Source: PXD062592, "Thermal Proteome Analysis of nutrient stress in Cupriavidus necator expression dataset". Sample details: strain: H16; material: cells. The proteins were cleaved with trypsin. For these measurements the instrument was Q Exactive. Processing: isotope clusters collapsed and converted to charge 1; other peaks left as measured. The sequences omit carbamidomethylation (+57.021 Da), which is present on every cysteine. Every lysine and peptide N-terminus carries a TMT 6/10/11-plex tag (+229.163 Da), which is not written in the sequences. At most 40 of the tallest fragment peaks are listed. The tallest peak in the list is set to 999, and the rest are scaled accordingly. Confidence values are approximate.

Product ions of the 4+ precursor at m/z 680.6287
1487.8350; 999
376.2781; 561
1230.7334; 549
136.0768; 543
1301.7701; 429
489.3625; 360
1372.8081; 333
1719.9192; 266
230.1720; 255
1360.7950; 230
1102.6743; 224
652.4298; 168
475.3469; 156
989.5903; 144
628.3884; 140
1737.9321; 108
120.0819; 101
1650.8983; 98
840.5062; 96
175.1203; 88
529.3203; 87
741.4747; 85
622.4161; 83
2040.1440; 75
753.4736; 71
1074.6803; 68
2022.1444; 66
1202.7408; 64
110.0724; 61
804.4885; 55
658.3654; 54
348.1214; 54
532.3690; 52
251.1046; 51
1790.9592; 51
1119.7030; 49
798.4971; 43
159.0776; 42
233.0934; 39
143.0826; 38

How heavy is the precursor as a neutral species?
From (m/z − 1.00728) × 4 we get 2718.486 Da.

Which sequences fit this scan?
KMPSSLQAADYSAASTYLK
Match confidence: near certain

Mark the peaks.
mz,ion
1487.84,b10
376.28,y1
1230.73,b7
136.08,imm. Y
1301.77,b8
489.36,y2
1372.81,b9
1719.92,b12-18
230.17,tag ion
1102.67,b6
652.43,y3
989.59,b5
1737.93,b12
1650.90,b11
840.51,y5
753.47,y4
1074.68,a6
1202.74,a7
251.10,internal YS
1790.96,b13-18
798.50,b3-17
159.08,internal SA
233.09,internal YS-18
143.08,internal AA

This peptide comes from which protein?
ABC transporter substrate-binding protein (H16_A3660, Q0K5K4), residues 300 to 318.

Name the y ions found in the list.
y1, y2, y3, y4 and y5.

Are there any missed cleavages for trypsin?
The number of missed sites is 1: after K1.